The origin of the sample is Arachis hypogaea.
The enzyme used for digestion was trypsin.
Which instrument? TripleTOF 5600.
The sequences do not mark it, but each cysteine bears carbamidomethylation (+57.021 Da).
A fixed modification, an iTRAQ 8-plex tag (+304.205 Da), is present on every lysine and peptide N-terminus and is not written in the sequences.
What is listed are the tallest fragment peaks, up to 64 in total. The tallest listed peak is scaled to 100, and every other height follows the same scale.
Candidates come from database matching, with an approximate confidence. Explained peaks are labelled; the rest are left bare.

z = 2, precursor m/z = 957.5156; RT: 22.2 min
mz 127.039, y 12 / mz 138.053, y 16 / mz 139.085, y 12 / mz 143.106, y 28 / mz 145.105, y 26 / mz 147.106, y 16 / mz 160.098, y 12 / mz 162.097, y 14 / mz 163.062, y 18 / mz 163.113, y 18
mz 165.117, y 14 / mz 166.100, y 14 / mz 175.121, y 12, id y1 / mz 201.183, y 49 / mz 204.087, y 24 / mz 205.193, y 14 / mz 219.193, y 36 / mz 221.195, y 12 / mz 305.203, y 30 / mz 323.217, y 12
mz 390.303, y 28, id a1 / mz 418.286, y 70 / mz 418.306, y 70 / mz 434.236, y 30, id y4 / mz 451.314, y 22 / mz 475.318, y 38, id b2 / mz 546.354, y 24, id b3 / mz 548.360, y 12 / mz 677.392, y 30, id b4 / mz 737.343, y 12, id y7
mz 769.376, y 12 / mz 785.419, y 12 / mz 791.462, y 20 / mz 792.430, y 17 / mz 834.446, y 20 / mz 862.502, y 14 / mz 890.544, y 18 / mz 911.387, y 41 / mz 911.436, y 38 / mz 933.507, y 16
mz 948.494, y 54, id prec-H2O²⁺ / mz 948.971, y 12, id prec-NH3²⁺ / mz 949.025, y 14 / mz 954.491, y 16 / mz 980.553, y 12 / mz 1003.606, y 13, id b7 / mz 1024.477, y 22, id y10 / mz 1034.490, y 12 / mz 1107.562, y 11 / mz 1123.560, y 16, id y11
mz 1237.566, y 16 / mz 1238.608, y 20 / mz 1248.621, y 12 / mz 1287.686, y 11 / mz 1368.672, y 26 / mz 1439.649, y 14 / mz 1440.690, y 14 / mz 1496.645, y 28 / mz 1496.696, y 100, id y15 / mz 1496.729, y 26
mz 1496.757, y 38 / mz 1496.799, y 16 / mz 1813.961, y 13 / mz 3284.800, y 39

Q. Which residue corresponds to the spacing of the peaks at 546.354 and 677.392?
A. The two peaks differ by 131.038; this matches methionine (M), residue mass 131.040.

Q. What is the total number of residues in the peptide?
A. Number of residues: 16.

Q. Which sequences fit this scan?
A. IGAMNVISSSSESATR, probability 0.99

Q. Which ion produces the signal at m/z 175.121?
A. m/z 175.121 is due to y1, that is, the last residue (R), charge 1+.

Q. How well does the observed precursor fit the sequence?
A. We calculate m/z 957.4988, so the error is +17.5 ppm.

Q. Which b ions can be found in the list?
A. b2, b3, b4 and b7.

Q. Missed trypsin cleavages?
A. It has none.